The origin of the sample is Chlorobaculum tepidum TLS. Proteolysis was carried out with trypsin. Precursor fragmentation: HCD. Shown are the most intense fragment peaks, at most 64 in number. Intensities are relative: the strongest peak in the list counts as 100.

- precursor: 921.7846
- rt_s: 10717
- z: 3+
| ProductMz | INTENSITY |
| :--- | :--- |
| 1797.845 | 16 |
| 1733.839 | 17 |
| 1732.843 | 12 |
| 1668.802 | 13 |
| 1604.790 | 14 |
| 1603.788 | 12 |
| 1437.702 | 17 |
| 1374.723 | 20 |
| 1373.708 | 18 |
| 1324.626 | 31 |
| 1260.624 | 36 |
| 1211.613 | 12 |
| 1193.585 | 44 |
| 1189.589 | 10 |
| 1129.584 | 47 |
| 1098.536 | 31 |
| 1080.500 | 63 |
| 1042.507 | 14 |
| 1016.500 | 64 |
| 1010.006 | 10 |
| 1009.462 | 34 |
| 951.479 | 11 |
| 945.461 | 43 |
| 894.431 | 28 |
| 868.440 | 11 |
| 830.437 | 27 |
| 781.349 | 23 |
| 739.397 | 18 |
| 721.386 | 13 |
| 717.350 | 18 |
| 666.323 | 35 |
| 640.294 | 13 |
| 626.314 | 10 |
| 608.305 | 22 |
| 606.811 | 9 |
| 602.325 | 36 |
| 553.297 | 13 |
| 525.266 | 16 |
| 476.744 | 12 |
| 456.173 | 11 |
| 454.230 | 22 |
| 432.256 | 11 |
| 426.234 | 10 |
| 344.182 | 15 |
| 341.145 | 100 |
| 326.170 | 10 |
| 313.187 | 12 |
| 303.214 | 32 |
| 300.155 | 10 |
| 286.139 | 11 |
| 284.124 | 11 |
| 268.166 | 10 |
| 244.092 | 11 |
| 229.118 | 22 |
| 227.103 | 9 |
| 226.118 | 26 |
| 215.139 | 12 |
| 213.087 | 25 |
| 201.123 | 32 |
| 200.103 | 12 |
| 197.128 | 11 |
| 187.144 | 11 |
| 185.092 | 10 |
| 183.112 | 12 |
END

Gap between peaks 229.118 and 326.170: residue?
The residue matching the gap of 97.052 is proline (P), residue mass 97.053.

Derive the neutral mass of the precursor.
Computed: 2762.332 Da. Method: (m/z − 1.00728) × 3.

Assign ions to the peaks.
303.214 y(2) +KR, 432.256 y(3) +E, 666.323 y(5) +SM(ox), 781.349 y(6) +D, 894.431 y(7) +L, 1009.462 y(8) +D, 1080.500 y(9) +A, 1193.585 y(10) +L, 1324.626 y(11) +M, 1437.702 y(12) +L, 229.118 b(2) +ID, 326.170 b(3) +P, 454.230 b(5) +AG, 602.325 y(5)-64, 717.350 y(6)-64, 830.437 y(7)-64, 945.461 y(8)-64, 1016.500 y(9)-64, 1129.584 y(10)-64, 1260.624 y(11)-64, 1373.708 y(12)-64, 1732.843 y(15)-64, 201.123 a(2), 426.234 a(5), 226.118 internal PAG, 244.092 internal AGD, 284.124 internal DPA, 286.139 internal GDI, 300.155 internal DIA, 341.145 internal DPAG, 344.182 internal TIE, 525.266 internal PAGDIA, 1374.723 y(12)-64+i, 1733.839 y(15)-64+i

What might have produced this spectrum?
{"IDPAGDIATIETELMLADLDSM(ox)EKR": "very strong"}

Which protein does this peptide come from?
Ribosome-binding ATPase YchF (ychF, Q8KFN7), residues 119 to 143.

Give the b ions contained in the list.
b2, b3 and b5.

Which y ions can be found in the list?
y2, y3, y5, y6, y7, y8, y9, y10, y11 and y12.